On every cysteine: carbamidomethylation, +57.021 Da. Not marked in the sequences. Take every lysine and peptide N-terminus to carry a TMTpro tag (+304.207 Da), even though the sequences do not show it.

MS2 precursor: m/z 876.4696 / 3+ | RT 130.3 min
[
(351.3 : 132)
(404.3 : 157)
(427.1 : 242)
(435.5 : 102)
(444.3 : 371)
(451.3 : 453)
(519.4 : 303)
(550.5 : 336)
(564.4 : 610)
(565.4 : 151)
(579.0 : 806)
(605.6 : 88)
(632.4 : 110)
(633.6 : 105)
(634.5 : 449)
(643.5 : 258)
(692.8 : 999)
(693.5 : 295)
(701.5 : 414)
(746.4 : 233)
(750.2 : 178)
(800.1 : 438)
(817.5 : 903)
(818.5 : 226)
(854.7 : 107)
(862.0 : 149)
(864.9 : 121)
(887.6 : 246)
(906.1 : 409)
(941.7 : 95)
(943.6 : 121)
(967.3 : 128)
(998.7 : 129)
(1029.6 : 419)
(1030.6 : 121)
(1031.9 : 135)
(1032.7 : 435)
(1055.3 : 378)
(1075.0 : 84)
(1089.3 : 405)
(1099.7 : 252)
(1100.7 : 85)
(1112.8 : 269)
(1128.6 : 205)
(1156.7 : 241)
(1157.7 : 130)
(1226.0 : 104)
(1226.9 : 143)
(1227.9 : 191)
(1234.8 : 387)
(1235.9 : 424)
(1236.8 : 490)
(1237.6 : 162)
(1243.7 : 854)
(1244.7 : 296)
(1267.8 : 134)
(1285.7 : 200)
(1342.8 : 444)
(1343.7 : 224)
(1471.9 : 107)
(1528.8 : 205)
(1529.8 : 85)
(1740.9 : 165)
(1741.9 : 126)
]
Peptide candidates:
- VDINAPDVDVQ(deam)GPDWHLK | 0.98
Modifications: deamidation on Q11 | Calculated mass: 2626.3888 Da | Share of listed intensity explained: 77% | Cleavages seen: 15 of 17 | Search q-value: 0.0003 | Protein: Neuroblast differentiation-associated protein AHNAK (AHNAK, Q09666) | Precursor neutral mass: 2626.387 Da | Residues the ladder does not order: P6-D7, P13-D14
Peak annotations:
351.3: y3²⁺
404.3: b1
444.3: y4²⁺
451.3: y1
519.4: b2
550.5: y6²⁺
564.4: y2
565.4: y2+i
579.0: y7²⁺
632.4: b3
643.5: y8²⁺
692.8: y9²⁺
701.5: y3
746.4: b4
800.1: y11²⁺
817.5: b5
818.5: b5+i
862.0: b14-H2O²⁺
887.6: y4
906.1: y13²⁺
941.7: y14²⁺
998.7: y15²⁺
1029.6: b7
1030.6: b7+i
1032.7: b16²⁺
1055.3: y16²⁺
1089.3: b17²⁺
1099.7: y6
1112.8: y17²⁺
1128.6: b8
1156.7: y7
1157.7: y7+i
1243.7: b9
1244.7: b9+i
1267.8: y8-H2O
1285.7: y8
1342.8: b10
1343.7: b10+i
1471.9: b11
1528.8: b12
1529.8: b12+i
1740.9: b14
1741.9: b14+i

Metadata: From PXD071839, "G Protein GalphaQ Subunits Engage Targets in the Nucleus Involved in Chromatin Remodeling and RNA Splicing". In terms of species, the sample is from Homo sapiens. The sample: strain: HEK293A; material: cells; extract: streptavidin pulldown of biotinylated proteins; multiplexed conditions: Galphaq(Q209L)-TurboID, Galphaq(wild type)-TurboID, TurboID-CaaX control. Protein cleavage by trypsin. Measured on Orbitrap Fusion (CID). The fragment scans are low resolution (about ±0.5 m/z).